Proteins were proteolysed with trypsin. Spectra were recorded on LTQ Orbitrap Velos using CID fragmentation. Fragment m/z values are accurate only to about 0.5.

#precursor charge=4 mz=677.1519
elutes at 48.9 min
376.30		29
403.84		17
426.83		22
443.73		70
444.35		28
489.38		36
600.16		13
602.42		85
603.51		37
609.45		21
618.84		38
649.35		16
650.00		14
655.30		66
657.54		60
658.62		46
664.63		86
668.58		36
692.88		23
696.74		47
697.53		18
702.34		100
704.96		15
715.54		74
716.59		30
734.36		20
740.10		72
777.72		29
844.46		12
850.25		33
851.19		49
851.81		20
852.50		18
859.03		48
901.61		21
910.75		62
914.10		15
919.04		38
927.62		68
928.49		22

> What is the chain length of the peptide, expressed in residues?
18 amino acid residues.

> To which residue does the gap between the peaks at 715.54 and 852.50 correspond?
The residue mass of histidine (H) is 137.06, which matches the gap of 136.96.

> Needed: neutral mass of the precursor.
The calculation (m/z − 1.00728) × 4 returns 2704.578 Da.

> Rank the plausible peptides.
{"[TMT6plex]-AK[TMT6plex]LDALQDTGMNHHLLLK[TMT6plex]": "99%"}

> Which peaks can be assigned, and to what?
376.30 [y1] | 426.83 [y5^2] | 443.73 [b4^2] | 489.38 [y2] | 600.16 [b7^2] | 602.42 [y3] | 603.51 [y3 M+1] | 618.84 [b13^3] | 657.54 [b8^2] | 664.63 [b14^3] | 702.34 [b15^3] | 715.54 [y4] | 716.59 [y4 M+1] | 740.10 [b16^3] | 777.72 [b17^3] | 852.50 [y5] | 859.03 [b12^2] | 901.61 [y14-H2O^2] | 910.75 [y14^2] | 927.62 [b13^2]

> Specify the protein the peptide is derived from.
Nucleobindin-2 (Nucb2, P81117), residues 120 to 137.